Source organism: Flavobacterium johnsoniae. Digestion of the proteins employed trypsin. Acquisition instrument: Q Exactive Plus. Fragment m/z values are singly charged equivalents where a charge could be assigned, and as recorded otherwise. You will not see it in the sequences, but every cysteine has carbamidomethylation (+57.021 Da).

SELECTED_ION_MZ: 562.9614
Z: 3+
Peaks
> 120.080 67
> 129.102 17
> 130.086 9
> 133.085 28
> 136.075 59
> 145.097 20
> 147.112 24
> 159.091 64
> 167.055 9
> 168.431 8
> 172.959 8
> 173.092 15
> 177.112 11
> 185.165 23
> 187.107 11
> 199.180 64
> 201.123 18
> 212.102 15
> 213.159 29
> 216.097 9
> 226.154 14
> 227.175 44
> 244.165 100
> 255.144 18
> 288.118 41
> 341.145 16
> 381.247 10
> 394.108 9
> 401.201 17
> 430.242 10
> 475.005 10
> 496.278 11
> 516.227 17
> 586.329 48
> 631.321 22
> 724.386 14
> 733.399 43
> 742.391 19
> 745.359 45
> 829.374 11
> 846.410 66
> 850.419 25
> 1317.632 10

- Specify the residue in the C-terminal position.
  The residue is lysine (K).

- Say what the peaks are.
  * 147.112 = y1
* 244.165 = y2
* 430.242 = y3
* 631.321 = y5
* 745.359 = y6
* 846.410 = y7
* 227.175 = b2
* 742.391 = b7
* 129.102 = y1-H2O
* 130.086 = y1-NH3
* 226.154 = y2-H2O
* 829.374 = y7-NH3
* 381.247 = b4-H2O
* 496.278 = b5-H2O
* 724.386 = b7-H2O
* 199.180 = a2
* 145.097 = int(TA-CO)
* 173.092 = int(TA)
* 201.123 = int(VT)
* 216.097 = int(TN)
* 288.118 = int(TAD)
* 401.201 = int(LTAD)
* 159.091 = Imm-W

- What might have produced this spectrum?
  #1 LLTADIDVTNNSWPK: 0.99

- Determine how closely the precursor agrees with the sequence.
  Computed m/z 562.9614, giving 0.0 ppm error.